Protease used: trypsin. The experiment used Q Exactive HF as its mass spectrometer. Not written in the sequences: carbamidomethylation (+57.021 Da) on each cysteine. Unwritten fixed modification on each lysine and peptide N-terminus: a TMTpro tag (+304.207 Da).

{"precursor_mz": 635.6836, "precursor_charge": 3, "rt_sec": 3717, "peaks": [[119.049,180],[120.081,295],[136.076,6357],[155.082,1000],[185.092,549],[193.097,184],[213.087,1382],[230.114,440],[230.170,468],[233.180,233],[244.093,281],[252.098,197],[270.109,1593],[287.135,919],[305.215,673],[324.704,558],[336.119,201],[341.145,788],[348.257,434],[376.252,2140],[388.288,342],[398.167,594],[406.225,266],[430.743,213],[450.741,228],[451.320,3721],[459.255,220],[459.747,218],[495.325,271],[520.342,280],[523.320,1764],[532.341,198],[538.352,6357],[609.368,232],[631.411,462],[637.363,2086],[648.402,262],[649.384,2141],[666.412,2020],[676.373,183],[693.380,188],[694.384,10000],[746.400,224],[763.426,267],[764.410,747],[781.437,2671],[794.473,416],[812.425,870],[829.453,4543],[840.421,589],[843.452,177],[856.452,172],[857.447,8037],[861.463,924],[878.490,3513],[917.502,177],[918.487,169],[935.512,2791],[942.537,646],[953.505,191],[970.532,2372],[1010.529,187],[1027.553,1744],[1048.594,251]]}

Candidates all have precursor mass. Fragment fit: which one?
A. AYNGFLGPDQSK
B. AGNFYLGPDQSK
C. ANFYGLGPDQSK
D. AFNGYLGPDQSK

Answer: D (AFNGYLGPDQSK). b and y ion matches: 11 for A, 12 for B, 12 for C and 14 for D.

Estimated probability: 0.99
Ion assignments: y1 at 451.320, y2 at 538.352, y3 at 666.412, y4 at 781.437, y5 at 878.490, y6 at 935.512, y7 at 1048.594, b1 at 376.252, b2 at 523.320, b3 at 637.363, b4 at 694.384, b5 at 857.447, b6 at 970.532, b7 at 1027.553, y2-H2O at 520.342, y3-H2O at 648.402, y3-NH3 at 649.384, y3-H2O 2+ at 324.704, y4-H2O at 763.426, y4-NH3 at 764.410, y5-NH3 at 861.463, y5-H2O 2+ at 430.743, y6-H2O at 917.502, y6-NH3 at 918.487, y6-H2O 2+ at 459.255, y6-NH3 2+ at 459.747, b4-H2O at 676.373, b5-NH3 at 840.421, b6-NH3 at 953.505, b7-NH3 at 1010.529, a1 at 348.257, a2 at 495.325, a3 at 609.368, a5 at 829.453, a6 at 942.537, int(GP) at 155.082, int(PD-CO) at 185.092, int(PD) at 213.087, int(DQ) at 244.093, int(GPD) at 270.109, int(PDQ) at 341.145, int(GPDQ) at 398.167, immonium F at 120.081, immonium Y at 136.076, tag ion at 305.215